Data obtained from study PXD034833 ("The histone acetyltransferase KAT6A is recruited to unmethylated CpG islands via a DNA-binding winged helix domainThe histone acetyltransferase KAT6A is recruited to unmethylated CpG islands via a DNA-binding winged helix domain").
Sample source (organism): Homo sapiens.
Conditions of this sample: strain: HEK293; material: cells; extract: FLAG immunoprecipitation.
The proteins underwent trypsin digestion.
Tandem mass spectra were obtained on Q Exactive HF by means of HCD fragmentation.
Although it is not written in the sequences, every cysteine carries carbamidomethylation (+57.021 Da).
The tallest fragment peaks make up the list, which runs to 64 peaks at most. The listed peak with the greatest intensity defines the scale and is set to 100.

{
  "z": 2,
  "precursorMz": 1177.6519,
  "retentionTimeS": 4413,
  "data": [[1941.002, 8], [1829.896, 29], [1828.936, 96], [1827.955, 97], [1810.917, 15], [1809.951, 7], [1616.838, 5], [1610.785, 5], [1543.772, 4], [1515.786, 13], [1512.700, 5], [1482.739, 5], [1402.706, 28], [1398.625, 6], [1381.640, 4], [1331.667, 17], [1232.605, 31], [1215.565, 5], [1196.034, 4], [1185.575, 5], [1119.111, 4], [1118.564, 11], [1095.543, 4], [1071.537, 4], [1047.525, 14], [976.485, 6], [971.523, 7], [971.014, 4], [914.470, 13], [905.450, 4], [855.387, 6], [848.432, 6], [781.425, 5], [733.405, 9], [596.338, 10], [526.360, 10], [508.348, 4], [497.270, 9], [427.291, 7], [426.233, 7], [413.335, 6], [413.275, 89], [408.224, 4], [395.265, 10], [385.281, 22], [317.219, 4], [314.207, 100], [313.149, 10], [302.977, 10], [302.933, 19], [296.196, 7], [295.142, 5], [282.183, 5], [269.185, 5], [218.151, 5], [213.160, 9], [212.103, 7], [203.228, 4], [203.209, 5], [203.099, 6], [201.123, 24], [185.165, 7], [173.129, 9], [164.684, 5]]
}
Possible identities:
  SLLVIPNTLAVNAAQDSTDLVAK isolated at M+1 0.90
Chemical formula: C103H177N27O35 | Explained intensity: 70% | Measured neutral mass: 2353.289 Da (M+1 peak)
Interpreted peaks:
314.21  b3
1827.96  y18
413.28  b4
1232.61  y12
1402.71  y14
201.12  b2
385.28  a4
1331.67  y13
1810.92  y18-17
1047.53  y10
1515.79  y15
914.47  y18^2+
1118.56  y11
313.15  internal PNT
526.36  b5
395.27  b4-18
596.34  internal PNTLAV
213.16  internal LV
733.41  y7
497.27  internal PNTLA
173.13  a2
1941.00  y19
426.23  internal IPNT
296.20  b3-18
185.17  internal LV-28
1809.95  y18-18
212.10  internal PN
971.52  y19^2+ 13C
848.43  y8
976.49  y9
1215.57  y12-17
1616.84  y16
218.15  y2
508.35  b5-18
317.22  y3
971.01  y19^2+